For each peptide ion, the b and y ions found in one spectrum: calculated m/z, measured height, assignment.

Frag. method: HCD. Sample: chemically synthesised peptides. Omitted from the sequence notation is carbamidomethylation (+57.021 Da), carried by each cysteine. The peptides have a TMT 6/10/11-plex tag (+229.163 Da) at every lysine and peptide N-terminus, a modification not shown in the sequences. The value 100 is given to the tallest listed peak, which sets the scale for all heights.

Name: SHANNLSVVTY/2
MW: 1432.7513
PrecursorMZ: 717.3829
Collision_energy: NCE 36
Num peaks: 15
182.081 9 y1
283.129 15 y2
317.202 3 b1
377.196 100 b5++
433.738 36 b6++
454.261 17 b2
477.254 27 b7++
525.298 15 b3
526.788 3 b8++
639.341 15 b4
753.384 24 b5
866.468 12 b6
953.500 16 b7
1052.569 8 b8
1151.637 3 b9

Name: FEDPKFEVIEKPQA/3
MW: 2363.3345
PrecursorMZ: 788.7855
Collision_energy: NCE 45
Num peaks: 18
218.114 9 y2
315.166 23 y3
377.239 28 b1
506.281 32 b2
538.313 6 b5++
611.847 4 b6++
621.308 100 b3
645.369 2 y9++
672.424 9 y4
676.369 16 b7++
718.361 2 b4
725.903 4 b8++
782.445 2 b9++
801.467 4 y5
872.524 1 y11++
914.551 3 y6
1075.619 1 b5
1351.730 2 b7

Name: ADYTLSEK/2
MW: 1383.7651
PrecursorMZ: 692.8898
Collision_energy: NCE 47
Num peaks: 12
301.207 28 b1
376.276 28 y1
416.234 100 b2
505.318 8 y2
579.298 20 b3
592.350 12 y3
680.345 19 b4
705.434 6 y4
793.429 5 b5
806.482 3 y5
880.461 3 b6
969.545 2 y6

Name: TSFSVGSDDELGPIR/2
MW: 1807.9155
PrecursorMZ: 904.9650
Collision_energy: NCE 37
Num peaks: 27
175.119 55 y1
288.203 2 y2
331.218 40 b1
385.256 12 y3
418.250 38 b2
442.277 18 y4
555.361 57 y5
565.318 32 b3
652.350 51 b4
684.404 100 y6
751.419 29 b5
799.431 68 y7
808.440 14 b6
895.472 8 b7
914.458 9 y8
1001.490 7 y9
1010.499 25 b8
1058.511 35 y10
1125.526 37 b9
1157.580 13 y11
1244.612 22 y12
1254.569 28 b10
1367.653 8 b11
1391.680 11 y13
1424.674 14 b12
1478.712 21 y14
1634.811 9 b14

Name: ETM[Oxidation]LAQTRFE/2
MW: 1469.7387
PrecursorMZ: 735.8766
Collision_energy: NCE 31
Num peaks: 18
148.060 4 y1
295.129 39 y2
359.213 100 b1
451.230 19 y3
460.260 30 b2
552.278 18 y4
588.816 95 b8++
607.296 21 b3
662.350 81 b9++
680.336 25 y5
720.380 29 b4
751.373 32 y6
791.417 34 b5
864.457 22 y7
919.476 26 b6
1011.493 5 y8
1020.523 8 b7
1112.541 14 y9